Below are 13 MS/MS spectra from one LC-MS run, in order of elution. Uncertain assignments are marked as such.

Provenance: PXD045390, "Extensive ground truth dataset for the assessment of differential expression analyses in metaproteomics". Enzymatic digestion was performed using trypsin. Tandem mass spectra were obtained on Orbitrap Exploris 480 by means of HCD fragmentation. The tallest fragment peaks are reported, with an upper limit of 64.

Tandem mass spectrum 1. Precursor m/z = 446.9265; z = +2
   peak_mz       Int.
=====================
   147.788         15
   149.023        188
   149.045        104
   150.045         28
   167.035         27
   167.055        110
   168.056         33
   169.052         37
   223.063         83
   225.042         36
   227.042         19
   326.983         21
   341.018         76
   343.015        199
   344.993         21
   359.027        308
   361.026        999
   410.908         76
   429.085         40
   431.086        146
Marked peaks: no assignments
Assignment: unidentified

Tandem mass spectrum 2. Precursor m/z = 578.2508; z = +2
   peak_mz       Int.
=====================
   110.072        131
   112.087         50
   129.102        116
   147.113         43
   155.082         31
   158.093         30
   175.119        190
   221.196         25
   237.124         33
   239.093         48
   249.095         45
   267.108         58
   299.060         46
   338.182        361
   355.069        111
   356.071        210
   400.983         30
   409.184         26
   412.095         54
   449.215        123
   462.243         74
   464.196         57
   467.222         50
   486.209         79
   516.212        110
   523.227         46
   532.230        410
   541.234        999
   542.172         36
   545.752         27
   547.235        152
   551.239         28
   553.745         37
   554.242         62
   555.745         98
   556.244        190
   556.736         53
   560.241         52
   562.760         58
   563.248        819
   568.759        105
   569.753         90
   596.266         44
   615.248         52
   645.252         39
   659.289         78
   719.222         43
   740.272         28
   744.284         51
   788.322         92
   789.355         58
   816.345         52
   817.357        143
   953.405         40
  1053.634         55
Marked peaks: no assignments
Assignment: no reliable match

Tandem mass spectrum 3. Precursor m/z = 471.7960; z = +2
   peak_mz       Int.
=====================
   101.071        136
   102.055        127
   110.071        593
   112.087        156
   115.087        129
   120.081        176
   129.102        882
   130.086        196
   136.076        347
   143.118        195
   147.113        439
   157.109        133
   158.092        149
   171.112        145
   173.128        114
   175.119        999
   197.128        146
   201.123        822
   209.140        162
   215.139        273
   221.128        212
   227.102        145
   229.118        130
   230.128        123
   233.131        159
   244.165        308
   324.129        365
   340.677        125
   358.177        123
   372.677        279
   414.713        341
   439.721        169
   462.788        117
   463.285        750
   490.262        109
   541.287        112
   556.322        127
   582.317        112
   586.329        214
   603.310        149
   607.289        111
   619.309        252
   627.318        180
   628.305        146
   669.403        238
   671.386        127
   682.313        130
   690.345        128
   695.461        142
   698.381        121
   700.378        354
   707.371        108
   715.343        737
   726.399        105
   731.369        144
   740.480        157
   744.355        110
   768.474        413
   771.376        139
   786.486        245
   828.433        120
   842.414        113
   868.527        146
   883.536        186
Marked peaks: no assignments
Assignment: no peptide assigned

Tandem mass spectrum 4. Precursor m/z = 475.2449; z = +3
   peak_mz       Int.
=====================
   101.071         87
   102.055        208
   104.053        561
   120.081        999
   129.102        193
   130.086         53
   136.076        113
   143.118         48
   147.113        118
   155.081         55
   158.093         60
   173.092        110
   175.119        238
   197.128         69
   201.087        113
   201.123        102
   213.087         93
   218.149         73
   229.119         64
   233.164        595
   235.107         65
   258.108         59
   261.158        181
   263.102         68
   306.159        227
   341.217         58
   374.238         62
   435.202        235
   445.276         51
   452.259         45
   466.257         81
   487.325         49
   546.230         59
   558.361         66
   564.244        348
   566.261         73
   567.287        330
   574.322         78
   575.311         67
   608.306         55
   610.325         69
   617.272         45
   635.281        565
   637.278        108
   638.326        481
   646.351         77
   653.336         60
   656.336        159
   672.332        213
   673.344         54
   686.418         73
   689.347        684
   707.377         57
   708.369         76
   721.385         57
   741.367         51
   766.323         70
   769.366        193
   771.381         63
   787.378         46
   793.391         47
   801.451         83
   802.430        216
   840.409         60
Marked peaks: 175.12 (y1+); 575.31 (y5+); 646.35 (y6+); 158.09 (y1-NH3+); 197.13 (b2-H2O+); 102.06 (immonium E); 120.08 (immonium F)
Assignment: TLVSFDDAETVAR
Probability: 0.50
Next best: something else 0.50
Probable co-eluting peptide: EALRDAMAEEMR (3+), giving 201.09 (b2+); 306.16 (y2+); 435.20 (y3+); 564.24 (y4+); 635.28 (y5+); 656.34 (b6+); 766.32 (y6+); 787.38 (b7+)

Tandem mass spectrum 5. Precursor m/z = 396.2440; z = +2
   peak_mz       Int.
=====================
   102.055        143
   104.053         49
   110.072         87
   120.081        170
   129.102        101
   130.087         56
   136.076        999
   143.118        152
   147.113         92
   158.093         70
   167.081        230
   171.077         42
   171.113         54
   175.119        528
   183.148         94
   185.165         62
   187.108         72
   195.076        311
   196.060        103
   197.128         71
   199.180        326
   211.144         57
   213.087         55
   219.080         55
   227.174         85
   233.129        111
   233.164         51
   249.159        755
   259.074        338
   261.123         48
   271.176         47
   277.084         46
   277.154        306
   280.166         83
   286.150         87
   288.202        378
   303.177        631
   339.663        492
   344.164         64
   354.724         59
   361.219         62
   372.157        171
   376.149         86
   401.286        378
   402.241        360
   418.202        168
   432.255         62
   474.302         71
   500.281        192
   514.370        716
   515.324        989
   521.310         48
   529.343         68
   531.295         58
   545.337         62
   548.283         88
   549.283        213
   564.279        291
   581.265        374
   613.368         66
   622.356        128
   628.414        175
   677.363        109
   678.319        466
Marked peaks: 175.12 (y1+); 303.18 (y3+); 402.24 (y4+); 515.32 (y5+); 628.41 (y6+); 277.15 (b2+); 158.09 (y1-NH3+); 286.15 (y3-NH3+); 249.16 (a2+); 136.08 (immonium Y)
Assignment: YLLVAGR
Probability: 0.85
Next best: something else 0.15
PTMs: none
Calculated mass: 790.4701 Da
Mass error: +4.2 ppm
Intensity explained: 38%
Bond coverage: 5 of 6

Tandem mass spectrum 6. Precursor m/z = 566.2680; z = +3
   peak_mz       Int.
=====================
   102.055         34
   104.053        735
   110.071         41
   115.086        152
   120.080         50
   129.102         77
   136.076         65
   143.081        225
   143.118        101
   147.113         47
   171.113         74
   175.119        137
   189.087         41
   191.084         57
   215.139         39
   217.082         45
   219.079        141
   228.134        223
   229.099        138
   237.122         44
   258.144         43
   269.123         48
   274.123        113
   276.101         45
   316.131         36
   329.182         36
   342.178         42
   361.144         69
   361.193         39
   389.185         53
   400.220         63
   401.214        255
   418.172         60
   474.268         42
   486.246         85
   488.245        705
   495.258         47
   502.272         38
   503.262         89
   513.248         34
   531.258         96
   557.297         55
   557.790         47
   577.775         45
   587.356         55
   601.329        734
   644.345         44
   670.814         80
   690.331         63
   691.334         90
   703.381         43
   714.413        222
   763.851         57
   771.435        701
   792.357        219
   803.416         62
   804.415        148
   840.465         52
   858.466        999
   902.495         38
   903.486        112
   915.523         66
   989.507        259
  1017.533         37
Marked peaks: 175.12 (y1+); 577.78 (y9++); 670.81 (y10++); 763.85 (y12++); 792.36 (y13++); 171.11 (b2+); 228.13 (b3+); 143.12 (a2+); 102.06 (immonium E); 136.08 (immonium Y)
Assignment: LGGEWLESESDYRR
Probability: 0.85
Next best: something else 0.15
PTMs: none
Calculated mass: 1695.7853 Da
Mass error: -1.8 ppm
Intensity explained: 12%
Bond coverage: 6 of 13
Probable co-eluting peptide: AAMSGLLSPER (2+), giving 143.08 (b2+); 274.12 (b3+); 401.21 (y3+); 418.17 (b5+); 488.25 (y4+); 531.26 (b6+); 601.33 (y5+); 644.35 (b7+); 714.41 (y6+); 771.44 (y7+); 858.47 (y8+); 989.51 (y9+)

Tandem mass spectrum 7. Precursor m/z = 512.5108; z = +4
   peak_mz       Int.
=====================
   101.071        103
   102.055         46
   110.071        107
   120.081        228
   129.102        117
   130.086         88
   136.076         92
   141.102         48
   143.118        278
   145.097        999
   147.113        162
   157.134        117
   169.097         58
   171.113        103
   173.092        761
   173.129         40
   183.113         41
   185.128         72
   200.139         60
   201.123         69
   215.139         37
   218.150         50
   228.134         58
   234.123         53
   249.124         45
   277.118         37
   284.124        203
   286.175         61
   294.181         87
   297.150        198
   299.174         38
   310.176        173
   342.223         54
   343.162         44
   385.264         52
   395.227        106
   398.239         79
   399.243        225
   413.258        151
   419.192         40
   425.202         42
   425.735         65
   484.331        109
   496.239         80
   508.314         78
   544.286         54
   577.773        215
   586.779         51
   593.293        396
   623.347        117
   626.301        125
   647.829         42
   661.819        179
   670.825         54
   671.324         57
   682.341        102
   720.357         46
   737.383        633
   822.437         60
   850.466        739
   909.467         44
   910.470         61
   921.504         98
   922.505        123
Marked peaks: 147.11 (y1+); 218.15 (y2+); 544.29 (y4+); 171.11 (b2+); 228.13 (b3+); 129.10 (y1-H2O+); 130.09 (y1-NH3+); 201.12 (y2-NH3+); 143.12 (a2+); 200.14 (a3+); 120.08 (immonium F); 136.08 (immonium Y)
Assignment: GLGVYVDPRGGLDGFYYAK
Probability: 0.75
Next best: something else 0.25
Probable co-eluting peptide: TAINDLTFK (2+), giving 173.09 (b2+); 286.18 (b3+); 294.18 (y2+); 395.23 (y3+); 508.31 (y4+); 737.38 (y6+); 850.47 (y7+); 921.50 (y8+)

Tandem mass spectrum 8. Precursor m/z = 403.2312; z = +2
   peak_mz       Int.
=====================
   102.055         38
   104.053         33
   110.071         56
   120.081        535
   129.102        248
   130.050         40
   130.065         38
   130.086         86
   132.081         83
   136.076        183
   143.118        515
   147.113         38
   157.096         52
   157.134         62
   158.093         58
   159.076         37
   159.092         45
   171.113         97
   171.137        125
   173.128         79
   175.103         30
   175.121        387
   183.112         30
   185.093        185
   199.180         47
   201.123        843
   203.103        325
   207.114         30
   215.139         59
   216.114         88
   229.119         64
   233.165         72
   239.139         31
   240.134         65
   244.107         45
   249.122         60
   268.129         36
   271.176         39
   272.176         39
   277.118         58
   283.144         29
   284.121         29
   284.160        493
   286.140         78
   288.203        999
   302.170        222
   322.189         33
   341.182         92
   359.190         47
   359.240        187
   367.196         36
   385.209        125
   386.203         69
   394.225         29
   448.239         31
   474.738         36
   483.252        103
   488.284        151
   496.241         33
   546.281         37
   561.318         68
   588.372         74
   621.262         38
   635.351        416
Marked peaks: 175.12 (y1+); 288.20 (y2+); 359.24 (y3+); 488.28 (y4+); 635.35 (y5+); 171.11 (b2+); 158.09 (y1-NH3+); 271.18 (y2-NH3+); 143.12 (a2+); 394.23 (precursor-H2O++); 249.12 (internal FE-CO); 277.12 (internal FE); 102.06 (immonium E); 120.08 (immonium F)
Assignment: GIFEAIR
Probability: 0.85
Next best: something else 0.15
PTMs: none
Calculated mass: 804.4494 Da
Mass error: -1.9 ppm
Intensity explained: 42%
Bond coverage: 5 of 6

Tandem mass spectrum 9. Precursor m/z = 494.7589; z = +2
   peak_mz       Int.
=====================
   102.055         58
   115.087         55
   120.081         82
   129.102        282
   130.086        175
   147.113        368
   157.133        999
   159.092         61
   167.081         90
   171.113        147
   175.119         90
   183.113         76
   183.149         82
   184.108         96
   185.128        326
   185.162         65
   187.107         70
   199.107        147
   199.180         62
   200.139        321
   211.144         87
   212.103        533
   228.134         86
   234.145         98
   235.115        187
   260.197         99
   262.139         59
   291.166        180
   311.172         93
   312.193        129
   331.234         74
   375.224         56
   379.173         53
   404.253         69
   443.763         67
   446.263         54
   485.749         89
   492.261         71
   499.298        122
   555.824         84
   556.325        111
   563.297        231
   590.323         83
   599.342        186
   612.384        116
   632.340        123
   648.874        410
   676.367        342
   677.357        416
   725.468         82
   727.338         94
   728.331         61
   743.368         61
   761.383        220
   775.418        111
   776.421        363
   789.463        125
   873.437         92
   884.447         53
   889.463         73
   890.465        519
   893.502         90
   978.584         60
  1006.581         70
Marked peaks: 147.11 (y1+); 262.14 (y2+); 375.22 (y3+); 446.26 (y4+); 632.34 (y5+); 761.38 (y6+); 228.13 (b2+); 129.10 (y1-H2O+); 130.09 (y1-NH3+); 743.37 (y6-H2O+); 200.14 (a2+); 485.75 (precursor-H2O++); 102.06 (immonium E); 159.09 (immonium W)
Assignment: NLEWALDK
Probability: 0.95
PTMs: none
Calculated mass: 987.5025 Da
Mass error: +0.7 ppm
Intensity explained: 20%
Bond coverage: 6 of 7
Protein match: HTH cro/C1-type domain-containing protein (RL3948A, Q1MC92)
Probable co-eluting peptide: TPLLALGM[+15.9949]R (2+), giving 175.12 (y1+); 199.11 (b2+); 312.19 (b3+); 379.17 (y3+); 492.26 (y4+); 563.30 (y5+); 789.46 (y7+)

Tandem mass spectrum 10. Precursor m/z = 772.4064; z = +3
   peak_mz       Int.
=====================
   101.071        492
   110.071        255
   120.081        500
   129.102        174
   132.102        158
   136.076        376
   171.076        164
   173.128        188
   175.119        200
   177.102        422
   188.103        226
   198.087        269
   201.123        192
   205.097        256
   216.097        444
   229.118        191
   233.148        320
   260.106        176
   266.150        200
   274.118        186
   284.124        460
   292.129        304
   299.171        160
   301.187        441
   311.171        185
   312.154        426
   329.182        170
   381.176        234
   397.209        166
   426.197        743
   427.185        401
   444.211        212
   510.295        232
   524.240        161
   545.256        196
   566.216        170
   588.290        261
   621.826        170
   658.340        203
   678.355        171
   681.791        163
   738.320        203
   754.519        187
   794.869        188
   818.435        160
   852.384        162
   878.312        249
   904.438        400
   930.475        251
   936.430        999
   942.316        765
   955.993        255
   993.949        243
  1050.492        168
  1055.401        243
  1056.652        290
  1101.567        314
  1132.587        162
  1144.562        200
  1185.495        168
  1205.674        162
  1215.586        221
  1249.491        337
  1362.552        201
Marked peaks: 754.52 (y7+); 1056.65 (y10+); 818.44 (y15++); 955.99 (y18++); 205.10 (b2+); 292.13 (b3+); 129.10 (y1-H2O+); 274.12 (b3-H2O+); 177.10 (a2+); 101.07 (immonium Q); 120.08 (immonium F); 136.08 (immonium Y)
Assignment: GFSLGAFDSDYVSSQPVGILKK
Probability: 0.85
Next best: something else 0.15
PTMs: none
Calculated mass: 2314.1845 Da
Mass error: +5.5 ppm
Intensity explained: 21%
Bond coverage: 6 of 21
Probable co-eluting peptide: QSLDPADLLIGHIGGM[+15.9949]DC[+57.0215]C[+57.0215]AR (3+), giving 175.12 (y1+); 216.10 (b2+); 329.18 (b3+); 444.21 (b4+); 566.22 (y4+); 942.32 (y8+); 1055.40 (y9+); 1249.49 (y11+)

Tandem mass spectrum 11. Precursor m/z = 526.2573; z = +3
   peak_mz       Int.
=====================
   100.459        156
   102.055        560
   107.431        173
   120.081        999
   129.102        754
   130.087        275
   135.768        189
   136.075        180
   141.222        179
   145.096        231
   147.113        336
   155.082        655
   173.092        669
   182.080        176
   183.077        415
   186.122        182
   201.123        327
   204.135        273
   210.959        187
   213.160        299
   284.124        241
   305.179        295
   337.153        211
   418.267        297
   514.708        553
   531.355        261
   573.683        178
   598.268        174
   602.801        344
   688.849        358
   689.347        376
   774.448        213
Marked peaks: no assignments
Assignment: unknown

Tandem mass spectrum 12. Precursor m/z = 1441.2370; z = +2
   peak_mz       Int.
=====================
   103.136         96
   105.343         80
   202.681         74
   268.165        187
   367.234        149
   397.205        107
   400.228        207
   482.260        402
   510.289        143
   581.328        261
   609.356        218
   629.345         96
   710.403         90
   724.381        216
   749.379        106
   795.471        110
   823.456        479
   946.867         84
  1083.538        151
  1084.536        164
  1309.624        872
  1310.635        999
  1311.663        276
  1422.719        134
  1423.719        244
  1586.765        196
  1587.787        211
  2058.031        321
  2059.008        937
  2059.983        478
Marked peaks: 400.23 (y3+); 629.35 (y6+); 1083.54 (y10+); 1309.62 (y12+); 1422.72 (y13+); 2058.03 (y18+); 510.29 (b5+); 609.36 (b6+); 724.38 (b7+); 823.46 (b8+); 268.17 (internal PVA); 367.23 (internal PVAV); 397.21 (internal EPVA); 482.26 (internal PVAVD); 581.33 (internal PVAVDV); 749.38 (internal PFDIYL); 1084.54 (y10+ isotope); 1310.64 (y12+ isotope); 1423.72 (y13+ isotope)
Assignment: IEPVAVDVPFDIYLPEPDEISAAPQR with an M+1 precursor
Probability: 0.60
Next best: IEPVAVDVPFDIYLPEPEEISAAPDR 0.30
More than one peptide fits the precursor and some of the fragments.

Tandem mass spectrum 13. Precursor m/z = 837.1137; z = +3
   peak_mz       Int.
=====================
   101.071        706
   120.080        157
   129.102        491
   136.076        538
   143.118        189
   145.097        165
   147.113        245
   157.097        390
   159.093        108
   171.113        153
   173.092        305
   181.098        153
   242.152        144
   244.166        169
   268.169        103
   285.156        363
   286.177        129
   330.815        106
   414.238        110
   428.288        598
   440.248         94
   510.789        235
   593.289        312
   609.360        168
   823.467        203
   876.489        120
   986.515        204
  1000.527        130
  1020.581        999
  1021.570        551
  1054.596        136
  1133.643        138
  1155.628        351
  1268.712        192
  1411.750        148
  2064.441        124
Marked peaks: no assignments
Assignment: no peptide assigned